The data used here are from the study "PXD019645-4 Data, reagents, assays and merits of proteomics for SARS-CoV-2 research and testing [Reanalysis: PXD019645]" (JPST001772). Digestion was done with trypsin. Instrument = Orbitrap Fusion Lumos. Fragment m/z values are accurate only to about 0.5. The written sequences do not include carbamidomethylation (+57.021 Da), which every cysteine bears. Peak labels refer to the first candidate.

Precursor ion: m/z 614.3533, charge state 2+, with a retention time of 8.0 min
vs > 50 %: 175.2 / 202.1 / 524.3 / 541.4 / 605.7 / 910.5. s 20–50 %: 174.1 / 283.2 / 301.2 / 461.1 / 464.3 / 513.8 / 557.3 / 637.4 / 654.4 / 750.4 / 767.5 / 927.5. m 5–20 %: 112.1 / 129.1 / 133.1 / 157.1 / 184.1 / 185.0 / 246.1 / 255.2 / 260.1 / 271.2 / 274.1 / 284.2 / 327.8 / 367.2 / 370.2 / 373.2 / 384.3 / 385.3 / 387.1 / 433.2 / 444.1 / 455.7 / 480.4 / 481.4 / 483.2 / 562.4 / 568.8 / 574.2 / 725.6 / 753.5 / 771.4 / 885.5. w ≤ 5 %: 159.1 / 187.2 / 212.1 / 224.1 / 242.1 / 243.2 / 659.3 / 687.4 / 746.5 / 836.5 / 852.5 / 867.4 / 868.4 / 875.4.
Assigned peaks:
y1	175.2
y4	541.4
y5	654.4
y5^2	327.8
y6	767.5
y6^2	384.3
y7	927.5
y7^2	464.3
y8^2	513.8
y9^2	557.3
b2	202.1
b3	301.2
b4	461.1
b5	574.2
b6	687.4
y1-H2O	157.1
y4-NH3	524.3
y5-NH3	637.4
y7-NH3	910.5
b2-H2O	184.1
b3-H2O	283.2
b4-NH3	444.1
a2	174.1
a4	433.2
a6	659.3
p-H2O^2	605.7
Possible peptides: {"NSVCIIPLRR": "secure"}
Elemental formula: C52H94N18O14S
Monoisotopic mass: 1226.6918 Da
Intensity explained: 71%
Bond coverage: 7 of 9
Observed mass: 1226.692 Da